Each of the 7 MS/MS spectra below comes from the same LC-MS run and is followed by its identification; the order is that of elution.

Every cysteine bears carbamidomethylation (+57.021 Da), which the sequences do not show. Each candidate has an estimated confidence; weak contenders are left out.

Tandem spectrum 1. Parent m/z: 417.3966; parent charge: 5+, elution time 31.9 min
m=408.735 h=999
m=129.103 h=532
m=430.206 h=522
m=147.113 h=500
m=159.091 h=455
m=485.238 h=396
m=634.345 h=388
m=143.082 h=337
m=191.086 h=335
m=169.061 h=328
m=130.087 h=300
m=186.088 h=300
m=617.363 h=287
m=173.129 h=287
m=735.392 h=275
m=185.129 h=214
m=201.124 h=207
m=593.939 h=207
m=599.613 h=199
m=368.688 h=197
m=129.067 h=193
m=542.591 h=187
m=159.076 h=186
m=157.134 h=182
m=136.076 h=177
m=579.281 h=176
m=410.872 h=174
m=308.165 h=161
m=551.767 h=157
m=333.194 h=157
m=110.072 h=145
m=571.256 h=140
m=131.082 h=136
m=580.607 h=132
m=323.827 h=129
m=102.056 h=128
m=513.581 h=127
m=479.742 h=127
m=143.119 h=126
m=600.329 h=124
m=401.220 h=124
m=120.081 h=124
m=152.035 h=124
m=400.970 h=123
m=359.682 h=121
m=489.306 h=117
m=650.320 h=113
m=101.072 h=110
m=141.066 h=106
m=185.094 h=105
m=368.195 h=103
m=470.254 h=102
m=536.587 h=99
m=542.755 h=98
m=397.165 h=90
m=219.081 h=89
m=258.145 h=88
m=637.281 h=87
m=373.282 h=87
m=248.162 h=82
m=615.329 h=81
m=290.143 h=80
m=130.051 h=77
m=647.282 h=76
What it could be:
#1 GQTGNSSRGPGDGGNRDHWK (0.99)
PTMs: none | Matched intensity: 33% | Order not fixed by the main ion series: G1-Q2, S7-G11, G13-D17
Peak identities: y1 = 147.113, y2 = 333.194, y3 = 470.254, y8(2+) = 485.238, y8(3+) = 323.827, y9(2+) = 542.755, y14(3+) = 513.581, y15(3+) = 542.591, y16(3+) = 580.607, y17(3+) = 599.613, b2 = 186.088, y1-18 = 129.103, y1-17 = 130.087, b2-17 = 169.061, imm(Q) = 101.072, imm(H) = 110.072, imm(W) = 159.091

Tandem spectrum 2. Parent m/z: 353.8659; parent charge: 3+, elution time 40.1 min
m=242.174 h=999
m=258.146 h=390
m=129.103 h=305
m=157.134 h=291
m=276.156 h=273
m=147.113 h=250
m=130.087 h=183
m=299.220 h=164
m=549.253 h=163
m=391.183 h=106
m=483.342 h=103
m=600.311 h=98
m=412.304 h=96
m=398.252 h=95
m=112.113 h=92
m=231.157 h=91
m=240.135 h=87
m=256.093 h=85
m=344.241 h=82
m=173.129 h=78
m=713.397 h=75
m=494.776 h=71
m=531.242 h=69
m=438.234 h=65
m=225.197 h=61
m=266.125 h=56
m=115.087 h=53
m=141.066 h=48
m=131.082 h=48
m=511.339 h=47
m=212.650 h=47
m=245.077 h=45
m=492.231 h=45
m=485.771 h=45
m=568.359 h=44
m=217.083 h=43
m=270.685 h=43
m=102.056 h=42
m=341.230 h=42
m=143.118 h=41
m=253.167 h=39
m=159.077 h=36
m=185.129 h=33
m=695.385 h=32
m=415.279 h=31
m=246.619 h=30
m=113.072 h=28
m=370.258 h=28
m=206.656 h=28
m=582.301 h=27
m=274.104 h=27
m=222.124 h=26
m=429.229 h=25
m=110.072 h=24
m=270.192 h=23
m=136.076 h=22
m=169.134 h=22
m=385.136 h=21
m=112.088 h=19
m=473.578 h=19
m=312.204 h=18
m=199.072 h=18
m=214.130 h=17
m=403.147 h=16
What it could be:
#1 AIRGIGTDEK (0.99)
PTMs: none | Matched intensity: 57% | Order not fixed by the main ion series: none
Peak identities: y1 = 147.113, y2 = 276.156, y3 = 391.183, y4 = 492.231, y4(2+) = 246.619, y5 = 549.253, y8(2+) = 438.234, y9(2+) = 494.776, b2 = 185.129, b3 = 341.230, b4 = 398.252, b5 = 511.339, b6 = 568.359, y1-18 = 129.103, y1-17 = 130.087, y2-18 = 258.146, y5-18 = 531.242, y5-18(2+) = 266.125, y8-18(2+) = 429.229, y9-18(2+) = 485.771, a2 = 157.134, a4 = 370.258, a5 = 483.342, GT-28 internal = 131.082, GT-18 internal = 141.066, GT internal = 159.077, TD-18 internal = 199.072, RG internal = 214.130, TD internal = 217.083, DE internal = 245.077, GTD-18 internal = 256.093, IR internal = 270.192, GTD internal = 274.104, GTDE internal = 403.147, imm(E) = 102.056, imm(R-17) = 112.088

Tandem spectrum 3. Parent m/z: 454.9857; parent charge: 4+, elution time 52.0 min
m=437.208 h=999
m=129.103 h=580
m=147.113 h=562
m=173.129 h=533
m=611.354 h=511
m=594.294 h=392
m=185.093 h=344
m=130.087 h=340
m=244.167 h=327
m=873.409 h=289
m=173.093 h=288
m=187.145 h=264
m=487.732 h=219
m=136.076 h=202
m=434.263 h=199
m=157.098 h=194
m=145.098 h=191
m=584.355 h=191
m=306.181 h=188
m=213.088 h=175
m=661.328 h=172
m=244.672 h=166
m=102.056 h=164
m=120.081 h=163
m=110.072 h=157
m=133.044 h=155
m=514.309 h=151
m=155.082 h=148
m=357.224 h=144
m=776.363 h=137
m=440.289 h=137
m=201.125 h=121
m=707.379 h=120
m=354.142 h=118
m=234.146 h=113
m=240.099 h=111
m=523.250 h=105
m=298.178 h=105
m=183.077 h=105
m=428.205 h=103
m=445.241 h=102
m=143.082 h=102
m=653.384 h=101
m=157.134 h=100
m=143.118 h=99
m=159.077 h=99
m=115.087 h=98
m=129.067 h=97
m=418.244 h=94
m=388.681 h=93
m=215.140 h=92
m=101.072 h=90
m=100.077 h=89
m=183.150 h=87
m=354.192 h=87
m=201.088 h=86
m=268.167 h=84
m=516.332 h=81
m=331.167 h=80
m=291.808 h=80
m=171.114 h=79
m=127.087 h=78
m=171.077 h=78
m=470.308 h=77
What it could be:
#1 SLRINSTATPDQDRDK (0.99)
PTMs: none | Matched intensity: 42% | Order not fixed by the main ion series: S1-L2, S6-T7, Q12-D13, R14-D15
Peak identities: y1 = 147.113, y3 = 418.244, y5 = 661.328, y5(2+) = 331.167, y6 = 776.363, y6(2+) = 388.681, y7 = 873.409, y7(2+) = 437.208, y7(3+) = 291.808, y8(2+) = 487.732, y9(2+) = 523.250, b2 = 201.125, b3 = 357.224, b4 = 470.308, b5 = 584.355, y1-18 = 129.103, y1-17 = 130.087, y7-18(2+) = 428.205, a2 = 173.129, imm(Q) = 101.072

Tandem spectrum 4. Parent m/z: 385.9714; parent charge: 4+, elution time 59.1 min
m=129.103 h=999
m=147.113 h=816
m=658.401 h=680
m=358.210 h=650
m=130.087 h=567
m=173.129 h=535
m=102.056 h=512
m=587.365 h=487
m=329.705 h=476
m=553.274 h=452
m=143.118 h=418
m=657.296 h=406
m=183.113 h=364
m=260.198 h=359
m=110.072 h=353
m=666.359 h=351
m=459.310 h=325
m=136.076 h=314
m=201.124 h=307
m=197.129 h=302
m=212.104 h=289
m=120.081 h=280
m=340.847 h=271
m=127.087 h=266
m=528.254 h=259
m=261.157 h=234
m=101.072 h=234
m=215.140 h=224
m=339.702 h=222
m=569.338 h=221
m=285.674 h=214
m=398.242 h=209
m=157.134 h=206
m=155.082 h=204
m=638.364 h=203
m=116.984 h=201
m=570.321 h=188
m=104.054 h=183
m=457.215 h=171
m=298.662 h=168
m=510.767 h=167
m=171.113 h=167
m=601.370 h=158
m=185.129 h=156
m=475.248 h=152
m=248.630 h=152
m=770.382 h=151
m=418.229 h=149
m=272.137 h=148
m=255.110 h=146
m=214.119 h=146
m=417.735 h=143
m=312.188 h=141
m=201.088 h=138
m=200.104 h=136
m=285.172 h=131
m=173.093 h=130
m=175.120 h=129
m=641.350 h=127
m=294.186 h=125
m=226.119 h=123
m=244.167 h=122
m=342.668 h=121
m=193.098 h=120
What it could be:
#1 LDRANAEIAQVRGK (0.90)
PTMs: none | Matched intensity: 37% | Order not fixed by the main ion series: L1-E7, V11-G13
Peak identities: y1 = 147.113, y4 = 459.310, y5 = 587.365, y5(2+) = 294.186, y6 = 658.401, y6(2+) = 329.705, b7 = 770.382, y1-18 = 129.103, y1-17 = 130.087, y5-17(2+) = 285.674, b5-17 = 553.274, a2 = 201.124, DRAN internal = 457.215, imm(Q) = 101.072, imm(E) = 102.056

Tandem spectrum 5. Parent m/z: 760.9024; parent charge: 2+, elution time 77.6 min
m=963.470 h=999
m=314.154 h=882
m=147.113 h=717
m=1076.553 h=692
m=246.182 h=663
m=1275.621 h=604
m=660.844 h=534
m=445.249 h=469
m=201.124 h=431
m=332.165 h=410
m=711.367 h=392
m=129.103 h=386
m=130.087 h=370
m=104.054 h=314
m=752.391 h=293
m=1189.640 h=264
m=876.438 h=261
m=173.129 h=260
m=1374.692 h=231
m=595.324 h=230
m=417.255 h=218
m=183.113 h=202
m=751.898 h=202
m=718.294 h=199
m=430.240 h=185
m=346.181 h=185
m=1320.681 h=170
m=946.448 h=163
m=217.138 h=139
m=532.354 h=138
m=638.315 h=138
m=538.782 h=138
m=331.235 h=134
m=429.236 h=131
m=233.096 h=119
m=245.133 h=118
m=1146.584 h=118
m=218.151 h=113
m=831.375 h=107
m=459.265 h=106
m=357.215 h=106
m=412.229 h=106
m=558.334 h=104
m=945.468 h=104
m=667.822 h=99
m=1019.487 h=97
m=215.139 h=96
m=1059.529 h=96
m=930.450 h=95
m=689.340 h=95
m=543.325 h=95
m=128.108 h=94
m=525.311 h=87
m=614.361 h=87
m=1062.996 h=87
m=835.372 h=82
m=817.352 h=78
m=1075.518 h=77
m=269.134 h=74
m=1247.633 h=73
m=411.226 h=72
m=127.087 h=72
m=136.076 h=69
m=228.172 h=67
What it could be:
#1 VTMLISGRCQEVK (0.99)
PTMs: only the fixed ones | Matched intensity: 82% | Order not fixed by the main ion series: G7-Q10
Peak identities: y1 = 147.113, y2 = 246.182, y7 = 876.438, y8 = 963.470, y9 = 1076.553, y9(2+) = 538.782, y10 = 1189.640, y10(2+) = 595.324, y11 = 1320.681, y11(2+) = 660.844, y12(2+) = 711.367, b2 = 201.124, b3 = 332.165, b4 = 445.249, b5 = 558.334, b10 = 1146.584, b11 = 1275.621, b11(2+) = 638.315, b12 = 1374.692, y1-18 = 129.103, y1-17 = 130.087, y2-18 = 228.172, y3-18 = 357.215, y8-18 = 945.468, y8-17 = 946.448, y9-17 = 1059.529, b2-18 = 183.113, b3-18 = 314.154, a2 = 173.129, a4 = 417.255, a11 = 1247.633, precursor-18(2+) = 751.898, precursor-17(2+) = 752.391, ML-28 internal = 217.138, TM internal = 233.096, ML internal = 245.133, TML internal = 346.181, TMLI internal = 459.265, imm(M) = 104.054

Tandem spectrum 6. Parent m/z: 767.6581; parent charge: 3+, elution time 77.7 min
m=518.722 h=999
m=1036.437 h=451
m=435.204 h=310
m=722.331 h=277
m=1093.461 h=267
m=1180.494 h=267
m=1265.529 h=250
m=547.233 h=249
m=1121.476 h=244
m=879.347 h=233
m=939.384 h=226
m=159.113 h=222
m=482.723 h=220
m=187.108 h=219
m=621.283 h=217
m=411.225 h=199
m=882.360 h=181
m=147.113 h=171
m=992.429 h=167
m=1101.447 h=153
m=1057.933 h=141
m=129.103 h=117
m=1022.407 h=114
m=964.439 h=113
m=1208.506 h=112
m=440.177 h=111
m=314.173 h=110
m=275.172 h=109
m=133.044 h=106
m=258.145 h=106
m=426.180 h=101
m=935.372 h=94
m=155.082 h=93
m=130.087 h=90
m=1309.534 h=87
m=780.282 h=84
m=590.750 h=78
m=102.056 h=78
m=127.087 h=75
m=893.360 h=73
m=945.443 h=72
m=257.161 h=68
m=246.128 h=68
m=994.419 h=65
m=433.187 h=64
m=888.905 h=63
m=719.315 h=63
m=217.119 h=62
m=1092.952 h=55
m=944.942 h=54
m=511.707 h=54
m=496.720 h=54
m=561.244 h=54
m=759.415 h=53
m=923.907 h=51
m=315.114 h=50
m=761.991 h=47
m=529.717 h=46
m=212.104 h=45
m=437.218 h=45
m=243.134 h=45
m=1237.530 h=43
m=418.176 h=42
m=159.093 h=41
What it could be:
#1 VSSCRECIESGPGCTWCQK (0.99)
PTMs: only the fixed ones | Matched intensity: 80% | Order not fixed by the main ion series: S3-E6
Peak identities: y1 = 147.113, y2 = 275.172, y3 = 435.204, y4 = 621.283, y5 = 722.331, y6 = 882.360, y7 = 939.384, y8 = 1036.437, y8(2+) = 518.722, y9 = 1093.461, y9(2+) = 547.233, y10 = 1180.494, y10(2+) = 590.750, y11 = 1309.534, y17(2+) = 1057.933, y18(2+) = 1101.447, b2 = 187.108, b6 = 719.315, b7 = 879.347, b7(2+) = 440.177, b8 = 992.429, b8(2+) = 496.720, b9 = 1121.476, b9(2+) = 561.244, b10 = 1208.506, b11 = 1265.529, y1-18 = 129.103, y1-17 = 130.087, y2-18 = 257.161, y2-17 = 258.145, y3-17 = 418.176, a2 = 159.113, a8 = 964.439, a11 = 1237.530, GP-28 internal = 127.087, GP internal = 155.082, GPG internal = 212.104, IE internal = 243.134, PGC internal = 315.114, imm(E) = 102.056, imm(C(cam)) = 133.044, imm(W) = 159.093

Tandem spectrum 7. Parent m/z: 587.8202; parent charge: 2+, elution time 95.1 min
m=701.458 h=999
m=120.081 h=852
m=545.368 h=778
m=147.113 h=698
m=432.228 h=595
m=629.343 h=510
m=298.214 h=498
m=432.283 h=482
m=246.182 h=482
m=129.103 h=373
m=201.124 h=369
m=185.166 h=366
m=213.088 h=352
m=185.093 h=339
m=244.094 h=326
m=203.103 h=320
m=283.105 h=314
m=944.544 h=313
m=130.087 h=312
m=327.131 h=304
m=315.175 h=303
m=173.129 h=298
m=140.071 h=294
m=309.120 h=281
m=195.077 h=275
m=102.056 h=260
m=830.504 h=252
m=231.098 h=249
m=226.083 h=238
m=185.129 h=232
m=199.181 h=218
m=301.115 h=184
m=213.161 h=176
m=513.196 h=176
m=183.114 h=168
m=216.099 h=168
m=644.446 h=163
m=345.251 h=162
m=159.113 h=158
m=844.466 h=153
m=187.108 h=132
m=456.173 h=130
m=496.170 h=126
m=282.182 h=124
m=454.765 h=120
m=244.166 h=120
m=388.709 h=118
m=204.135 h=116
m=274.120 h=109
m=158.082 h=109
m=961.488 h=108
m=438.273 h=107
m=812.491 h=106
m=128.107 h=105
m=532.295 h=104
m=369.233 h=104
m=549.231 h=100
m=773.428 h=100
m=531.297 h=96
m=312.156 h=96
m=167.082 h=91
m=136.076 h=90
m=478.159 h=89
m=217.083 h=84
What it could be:
#1 ETNEGVLSVVK (0.99)
PTMs: none | Matched intensity: 44% | Order not fixed by the main ion series: E1-T2, G5-V6
Peak identities: y1 = 147.113, y2 = 246.182, y3 = 345.251, y4 = 432.283, y5 = 545.368, y7 = 701.458, y8 = 830.504, y9 = 944.544, b2 = 231.098, y1-18 = 129.103, y1-17 = 130.087, y8-18 = 812.491, b2-18 = 213.088, b3-18 = 327.131, b4-18 = 456.173, b5-18 = 513.196, a1 = 102.056, a2 = 203.103, NEG-18 internal = 283.105, NEG internal = 301.115

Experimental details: organism=Homo sapiens. Conditions of this sample: material: colorectal tissue, microdissected cells (FFPE); clinical group: cancer. The proteins were cleaved with trypsin. Fragment ions were generated by HCD.